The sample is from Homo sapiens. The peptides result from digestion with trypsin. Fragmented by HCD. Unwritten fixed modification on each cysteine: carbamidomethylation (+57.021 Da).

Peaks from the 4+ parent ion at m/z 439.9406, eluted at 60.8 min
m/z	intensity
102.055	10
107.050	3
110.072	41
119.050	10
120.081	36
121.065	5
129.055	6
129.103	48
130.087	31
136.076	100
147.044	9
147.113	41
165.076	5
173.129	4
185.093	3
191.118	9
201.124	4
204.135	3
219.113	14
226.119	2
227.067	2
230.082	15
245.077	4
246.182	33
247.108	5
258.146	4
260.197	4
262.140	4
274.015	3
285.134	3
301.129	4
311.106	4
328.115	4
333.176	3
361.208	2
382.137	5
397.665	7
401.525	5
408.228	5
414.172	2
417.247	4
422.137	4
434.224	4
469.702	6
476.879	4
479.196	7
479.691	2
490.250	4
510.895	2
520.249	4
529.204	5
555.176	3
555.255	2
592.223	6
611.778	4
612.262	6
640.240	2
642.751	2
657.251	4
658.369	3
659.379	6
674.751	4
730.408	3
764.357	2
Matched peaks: y1 +K = 147.113; y2 +V = 246.182; y3 +D = 361.208; y4 +E = 490.250; y8^2 = 520.249; y9^3 +Y = 401.525; b2 +YM(+15.99) = 311.106; b4 +ED = 555.176; y1-H2O = 129.103; y1-NH3 = 130.087; b2-CH4SO = 247.108; b3-H2O = 422.137; int(ED-H2O) = 227.067; int(ED) = 245.077; int(FH) = 285.134; int(YH) = 301.129; int(HED) = 382.137; int(FHED) = 529.204; Imm-E = 102.055; Imm-H = 110.072; Imm-F = 120.081; Imm-Y = 136.076
Ranking:
  YM(+15.99)EDYHQFHEDVK (prob. 99%)
Modifications: oxidation on M2 | Precursor error: +7.6 ppm | Backbone bonds with an ion: 7 of 12